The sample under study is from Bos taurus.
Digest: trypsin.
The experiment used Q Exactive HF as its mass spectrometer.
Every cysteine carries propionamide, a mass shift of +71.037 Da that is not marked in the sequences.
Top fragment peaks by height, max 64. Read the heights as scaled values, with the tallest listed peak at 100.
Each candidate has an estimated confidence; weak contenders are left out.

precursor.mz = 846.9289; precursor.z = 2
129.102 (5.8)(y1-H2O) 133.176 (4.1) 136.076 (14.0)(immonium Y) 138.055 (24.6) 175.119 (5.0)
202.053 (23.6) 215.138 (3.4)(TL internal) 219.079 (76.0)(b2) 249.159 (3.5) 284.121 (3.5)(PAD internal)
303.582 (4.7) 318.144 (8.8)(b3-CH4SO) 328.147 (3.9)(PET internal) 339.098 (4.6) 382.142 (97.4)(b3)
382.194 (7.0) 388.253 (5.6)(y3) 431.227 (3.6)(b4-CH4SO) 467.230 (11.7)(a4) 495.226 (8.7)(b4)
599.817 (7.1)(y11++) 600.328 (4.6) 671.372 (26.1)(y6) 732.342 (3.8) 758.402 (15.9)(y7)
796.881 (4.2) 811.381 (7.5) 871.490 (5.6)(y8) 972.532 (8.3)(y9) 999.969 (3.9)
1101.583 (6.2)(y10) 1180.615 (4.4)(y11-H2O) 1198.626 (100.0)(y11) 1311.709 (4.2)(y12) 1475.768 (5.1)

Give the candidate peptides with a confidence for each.
AM[+15.9949]YLPETLSPADQLK (99%)

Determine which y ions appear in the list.
y3, y6, y7, y8, y9, y10, y11 and y12.

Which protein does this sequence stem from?
Mitochondrial proton/calcium exchanger protein (LETM1, Q0VCA3), residues 406 to 420.

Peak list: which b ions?
b2, b3 and b4.

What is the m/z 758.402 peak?
For m/z 758.402, the assignment is y7: the last 7 residues (SPADQLK), charge 1+.